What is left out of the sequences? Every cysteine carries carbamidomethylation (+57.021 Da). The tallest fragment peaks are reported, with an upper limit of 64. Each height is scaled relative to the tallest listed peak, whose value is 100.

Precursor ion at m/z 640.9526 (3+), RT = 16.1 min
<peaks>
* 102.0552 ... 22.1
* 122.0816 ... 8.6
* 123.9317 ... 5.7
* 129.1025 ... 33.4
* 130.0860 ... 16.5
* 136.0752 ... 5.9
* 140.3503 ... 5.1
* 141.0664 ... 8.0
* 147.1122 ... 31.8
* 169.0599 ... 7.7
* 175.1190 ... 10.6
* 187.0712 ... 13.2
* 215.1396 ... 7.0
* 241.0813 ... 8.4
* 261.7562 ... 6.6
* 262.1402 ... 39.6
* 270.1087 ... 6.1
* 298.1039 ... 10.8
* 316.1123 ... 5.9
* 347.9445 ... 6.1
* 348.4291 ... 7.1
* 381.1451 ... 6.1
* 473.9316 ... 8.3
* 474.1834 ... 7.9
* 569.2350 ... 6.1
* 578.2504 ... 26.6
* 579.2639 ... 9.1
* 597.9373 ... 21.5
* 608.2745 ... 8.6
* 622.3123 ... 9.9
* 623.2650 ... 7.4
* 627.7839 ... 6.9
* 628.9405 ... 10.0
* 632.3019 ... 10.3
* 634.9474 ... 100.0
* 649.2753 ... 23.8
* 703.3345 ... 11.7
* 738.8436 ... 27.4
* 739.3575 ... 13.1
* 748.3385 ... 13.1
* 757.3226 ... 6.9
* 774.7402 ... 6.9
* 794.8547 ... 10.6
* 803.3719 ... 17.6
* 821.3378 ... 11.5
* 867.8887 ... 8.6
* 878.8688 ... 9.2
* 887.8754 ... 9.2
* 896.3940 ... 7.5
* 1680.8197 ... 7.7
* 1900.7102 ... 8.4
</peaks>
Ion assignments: y1 at 147.11 | y2 at 262.14 | y6 at 649.28 | y7 at 748.34 | y12²⁺ at 703.33 | y13²⁺ at 738.84 | y14²⁺ at 803.37 | y15²⁺ at 867.89 | y16²⁺ at 896.39 | y16³⁺ at 597.94 | b2 at 187.07 | b3 at 316.11 | b16²⁺ at 887.88 | y1-H2O at 129.10 | y1-NH3 at 130.09 | y14-NH3²⁺ at 794.85 | b2-H2O at 169.06 | b3-H2O at 298.10 | b10-H2O²⁺ at 578.25 | b11-H2O²⁺ at 627.78 | b14-NH3²⁺ at 757.32 | b15-H2O²⁺ at 821.34 | b16-H2O²⁺ at 878.87 | a1 at 102.06 | precursor-H2O³⁺ at 634.95
Matches:
- EGEEAKREEDVGSNEDK (very strong, 99%)
PTMs: none
Calculated mass: 1919.8345 Da
Explained intensity: 71%
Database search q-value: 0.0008
Neutral mass: 1919.836 Da

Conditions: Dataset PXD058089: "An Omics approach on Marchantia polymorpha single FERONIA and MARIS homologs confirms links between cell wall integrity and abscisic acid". The sample was taken from Marchantia polymorpha. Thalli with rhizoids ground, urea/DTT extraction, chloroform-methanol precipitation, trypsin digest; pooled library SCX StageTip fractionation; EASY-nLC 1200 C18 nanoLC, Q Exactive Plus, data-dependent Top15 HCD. Sample details: run type: fraction series; material: thallus with rhizoids; pooled conditions: Tak-1, Tak-2, Mpfer-1, Mpmri-1; extract: strong cation exchange fractionation; fraction: SCX fraction 6. Proteins were digested with trypsin. Acquisition: HCD on Q Exactive Plus.